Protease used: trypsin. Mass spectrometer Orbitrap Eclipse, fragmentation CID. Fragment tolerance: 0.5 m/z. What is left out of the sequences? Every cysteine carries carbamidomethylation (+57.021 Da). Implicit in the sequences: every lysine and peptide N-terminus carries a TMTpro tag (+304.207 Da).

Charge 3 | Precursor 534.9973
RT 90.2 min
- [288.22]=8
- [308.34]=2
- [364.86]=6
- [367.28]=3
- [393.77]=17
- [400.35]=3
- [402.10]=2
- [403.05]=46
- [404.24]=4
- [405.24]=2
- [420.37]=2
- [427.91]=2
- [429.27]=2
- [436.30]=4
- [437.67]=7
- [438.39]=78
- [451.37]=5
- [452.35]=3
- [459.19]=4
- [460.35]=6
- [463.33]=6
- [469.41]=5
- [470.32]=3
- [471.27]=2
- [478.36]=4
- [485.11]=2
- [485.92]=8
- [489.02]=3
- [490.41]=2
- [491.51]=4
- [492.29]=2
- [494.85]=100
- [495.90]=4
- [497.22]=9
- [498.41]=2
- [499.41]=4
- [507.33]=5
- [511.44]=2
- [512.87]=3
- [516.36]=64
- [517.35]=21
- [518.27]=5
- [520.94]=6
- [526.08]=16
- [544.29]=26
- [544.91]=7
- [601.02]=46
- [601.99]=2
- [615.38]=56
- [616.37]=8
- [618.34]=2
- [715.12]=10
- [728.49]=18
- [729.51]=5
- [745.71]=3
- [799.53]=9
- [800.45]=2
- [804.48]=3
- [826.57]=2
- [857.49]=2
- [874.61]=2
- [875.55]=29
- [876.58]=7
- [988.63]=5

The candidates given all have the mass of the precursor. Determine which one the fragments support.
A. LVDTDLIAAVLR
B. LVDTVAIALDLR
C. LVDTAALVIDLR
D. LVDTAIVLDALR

C, which is LVDTAALVIDLR.

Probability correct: 99%
Annotation:
288.22  y2
516.36  y4
615.38  y5
728.49  y6
364.86  y6^2+
799.53  y7
400.35  y7^2+
804.48  b5
875.55  b6
438.39  b6^2+
988.63  b7
494.85  b7^2+
601.02  b9^2+
715.12  b11^2+
857.49  b6-H2O
485.92  b7-H2O^2+
403.05  y3 or b5^2+
544.29  b8^2+ or y10^2+
616.37  y5 isotope
729.51  y6 isotope
800.45  y7 isotope
876.58  b6 isotope